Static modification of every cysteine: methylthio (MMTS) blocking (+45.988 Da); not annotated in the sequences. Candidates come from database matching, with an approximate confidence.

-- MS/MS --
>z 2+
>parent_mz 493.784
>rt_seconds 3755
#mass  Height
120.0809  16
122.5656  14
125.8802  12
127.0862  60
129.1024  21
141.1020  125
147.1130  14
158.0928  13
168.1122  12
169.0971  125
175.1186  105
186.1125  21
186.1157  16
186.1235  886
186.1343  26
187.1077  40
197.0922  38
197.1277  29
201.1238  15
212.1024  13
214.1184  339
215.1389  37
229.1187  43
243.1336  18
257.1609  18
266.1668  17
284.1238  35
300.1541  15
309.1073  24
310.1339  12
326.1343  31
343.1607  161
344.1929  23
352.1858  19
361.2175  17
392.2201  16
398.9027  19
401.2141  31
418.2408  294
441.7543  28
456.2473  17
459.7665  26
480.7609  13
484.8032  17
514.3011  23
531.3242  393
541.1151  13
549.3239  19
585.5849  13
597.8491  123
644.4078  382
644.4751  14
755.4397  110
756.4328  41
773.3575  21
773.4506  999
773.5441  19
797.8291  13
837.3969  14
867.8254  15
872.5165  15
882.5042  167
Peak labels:
* 175.1186 = y1 +R
* 361.2175 = y3 +SV
* 418.2408 = y4 +G
* 531.3242 = y5 +L
* 266.1668 = y5^2
* 644.4078 = y6 +I
* 773.4506 = y7 +E
* 872.5165 = y8 +V
* 214.1184 = b2 +NV
* 343.1607 = b3 +E
* 456.2473 = b4 +I
* 158.0928 = y1-17
* 257.1609 = y2-17
* 344.1929 = y3-17
* 401.2141 = y4-17
* 514.3011 = y5-17
* 755.4397 = y7-18
* 197.0922 = b2-17
* 326.1343 = b3-17
* 186.1235 = a2
* 169.0971 = int. SV-18
* 187.1077 = int. SV
* 201.1238 = int. VE-28
* 215.1389 = int. EI-28
* 229.1187 = int. VE
* 243.1336 = int. EI
Peptide call: NVEILGSVR
Match confidence: 99%
Theoretical neutral mass: 985.5556 Da
Explained intensity: 80%
Backbone bonds with an ion: 7 of 8
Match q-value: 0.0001
From protein: arginine--tRNA ligase (AXG93_3459s1170, A0A176W4C6)
Order taken from the database: S7-V8

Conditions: Origin (species): Marchantia polymorpha. Digest: trypsin. Instrument = Orbitrap Exploris 480; fragmentation = HCD.